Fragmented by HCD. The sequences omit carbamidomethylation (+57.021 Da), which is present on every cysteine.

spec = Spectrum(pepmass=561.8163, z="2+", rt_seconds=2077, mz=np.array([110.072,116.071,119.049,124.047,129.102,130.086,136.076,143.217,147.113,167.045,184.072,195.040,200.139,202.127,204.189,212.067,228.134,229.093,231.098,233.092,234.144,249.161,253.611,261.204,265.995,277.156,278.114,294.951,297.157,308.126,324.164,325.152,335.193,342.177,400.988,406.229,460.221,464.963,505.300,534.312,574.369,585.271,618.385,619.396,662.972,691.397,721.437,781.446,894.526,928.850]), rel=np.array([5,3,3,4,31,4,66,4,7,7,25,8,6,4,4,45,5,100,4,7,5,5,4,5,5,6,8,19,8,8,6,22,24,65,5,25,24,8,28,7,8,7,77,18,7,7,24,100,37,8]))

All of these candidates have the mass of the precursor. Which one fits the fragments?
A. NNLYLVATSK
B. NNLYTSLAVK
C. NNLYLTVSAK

A, that is, NNLYLVATSK.

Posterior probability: 90%
Fragment ions:
y1: 147.113
y2: 234.144
y3: 335.193
y4: 406.229
y5: 505.300
y6: 618.385
y7: 781.446
y8: 894.526
b2: 229.093
b3: 342.177
y1-H2O: 129.102
y1-NH3: 130.086
b2-NH3: 212.067
b3-H2O: 324.164
b3-NH3: 325.152
int. NL-CO: 200.139
int. NL: 228.134
int. LY-CO: 249.161
int. LY: 277.156
Imm-Y: 136.076